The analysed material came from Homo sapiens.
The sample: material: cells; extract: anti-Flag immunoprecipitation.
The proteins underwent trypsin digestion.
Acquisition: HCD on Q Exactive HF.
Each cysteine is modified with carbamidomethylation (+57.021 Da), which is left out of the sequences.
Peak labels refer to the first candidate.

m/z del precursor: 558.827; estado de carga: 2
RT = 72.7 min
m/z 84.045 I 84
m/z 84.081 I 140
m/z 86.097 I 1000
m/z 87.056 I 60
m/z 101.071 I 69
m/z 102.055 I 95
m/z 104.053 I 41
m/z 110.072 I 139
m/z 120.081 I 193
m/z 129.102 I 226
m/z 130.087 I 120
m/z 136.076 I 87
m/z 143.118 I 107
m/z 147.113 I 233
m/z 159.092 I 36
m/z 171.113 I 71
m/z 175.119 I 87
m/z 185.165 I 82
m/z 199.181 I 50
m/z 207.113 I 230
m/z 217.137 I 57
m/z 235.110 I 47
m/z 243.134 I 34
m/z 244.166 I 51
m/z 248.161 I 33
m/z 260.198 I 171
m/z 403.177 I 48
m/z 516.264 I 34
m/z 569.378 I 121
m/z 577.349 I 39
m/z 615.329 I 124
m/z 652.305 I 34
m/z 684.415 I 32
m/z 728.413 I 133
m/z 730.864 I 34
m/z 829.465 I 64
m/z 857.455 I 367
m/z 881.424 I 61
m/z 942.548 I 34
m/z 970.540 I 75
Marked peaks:
ion	m/z
y1 +K	147.113
y2 +L	260.198
b3 +RMD	403.177
b4 +L	516.264
b5 +V	615.329
b6 +L	728.413
b7 +E	857.455
b8 +L	970.540
y1-H2O	129.102
y1-NH3	130.087
a7	829.465
a8	942.548
internal LE	243.134
Imm-E-H2O	84.045
Imm-K-NH3	84.081
Imm-L/I	86.097
Imm-E	102.055
Imm-M	104.053
Interpretation: RMDLVLELK [firm, 99%]
Modifications: none
Chemical formula: C49H89N13O14S
Calculated monoisotopic mass: 1115.6373 Da
Bond coverage: 6 of 8
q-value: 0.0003
Protein match: Inositol 1,4,5-trisphosphate-gated calcium channel ITPR1 (ITPR1, Q14643)
Protein positions: 2089-2097
Species: Homo sapiens
Precursor neutral mass: 1115.639 Da
Order not shown by the fragments: R1-D3